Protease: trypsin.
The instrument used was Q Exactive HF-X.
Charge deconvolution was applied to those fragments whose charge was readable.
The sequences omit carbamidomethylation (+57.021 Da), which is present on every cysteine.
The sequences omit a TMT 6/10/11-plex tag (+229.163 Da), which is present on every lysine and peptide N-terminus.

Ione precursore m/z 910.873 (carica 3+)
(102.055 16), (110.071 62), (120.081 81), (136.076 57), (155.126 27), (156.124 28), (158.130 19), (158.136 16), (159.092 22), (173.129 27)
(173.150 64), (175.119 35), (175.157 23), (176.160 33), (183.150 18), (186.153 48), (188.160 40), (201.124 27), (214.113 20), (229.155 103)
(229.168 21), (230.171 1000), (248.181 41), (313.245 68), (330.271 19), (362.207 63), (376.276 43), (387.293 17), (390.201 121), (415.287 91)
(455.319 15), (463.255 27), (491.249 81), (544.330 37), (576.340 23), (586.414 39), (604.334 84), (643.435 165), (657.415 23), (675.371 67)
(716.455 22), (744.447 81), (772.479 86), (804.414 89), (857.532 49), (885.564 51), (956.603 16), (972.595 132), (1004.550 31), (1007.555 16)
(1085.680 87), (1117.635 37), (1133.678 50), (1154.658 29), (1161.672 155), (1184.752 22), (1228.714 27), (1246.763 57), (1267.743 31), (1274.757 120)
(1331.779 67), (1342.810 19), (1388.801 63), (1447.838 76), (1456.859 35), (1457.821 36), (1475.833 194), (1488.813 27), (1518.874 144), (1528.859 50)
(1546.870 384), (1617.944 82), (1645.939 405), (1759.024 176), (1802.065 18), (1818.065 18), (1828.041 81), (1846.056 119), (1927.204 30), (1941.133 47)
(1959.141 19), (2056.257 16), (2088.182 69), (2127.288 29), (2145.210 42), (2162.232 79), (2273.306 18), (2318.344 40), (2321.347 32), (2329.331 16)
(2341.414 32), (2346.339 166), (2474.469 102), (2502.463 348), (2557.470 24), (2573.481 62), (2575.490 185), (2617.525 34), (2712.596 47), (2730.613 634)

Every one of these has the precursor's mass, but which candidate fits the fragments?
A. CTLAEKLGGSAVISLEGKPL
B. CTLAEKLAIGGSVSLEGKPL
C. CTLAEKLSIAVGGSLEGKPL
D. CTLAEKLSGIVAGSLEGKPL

A - CTLAEKLGGSAVISLEGKPL.

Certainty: very strong, 99%
Peaks accounted for: whole tag = 230.171; parent = 2730.613; b12 = 1645.939; b11 = 1546.870; b18 = 2502.463; b10 = 1475.833; b13 = 1759.024; y4 = 643.435; b6 = 1161.672; a11 = 1518.874; y7 = 972.595; b1 = 390.201; b7 = 1274.757; b14 = 1846.056; y2 = 229.155; a18 = 2474.469; GK internal = 415.287; b5 = 804.414; y8 = 1085.680; y5 = 772.479; b3 = 604.334; a12 = 1617.944; b2 = 491.249; b14-H2O = 1828.041; a10 = 1447.838; b16 = 2088.182; b8 = 1331.779; b4 = 675.371; a1 = 362.207; b9 = 1388.801; a7 = 1246.763; y6 = 885.564; a6 = 1133.678; b11-H2O = 1528.859; b15-H2O = 1941.133; b17 = 2145.210; y3 = 586.414; EGK internal = 544.330; b10-H2O = 1457.821; y13 = 1456.859; y19 = 2341.414; y15 = 1927.204; y17 = 2127.288; IS-CO internal = 173.129; a2 = 463.255; IS internal = 201.124; a3 = 576.340; EKLG internal = 657.415; y9 = 1184.752; b15 = 1959.141; y11 = 1342.810; a14 = 1818.065; GK-CO internal = 387.293; immonium E = 102.055; y16 = 2056.257; KP internal = 455.319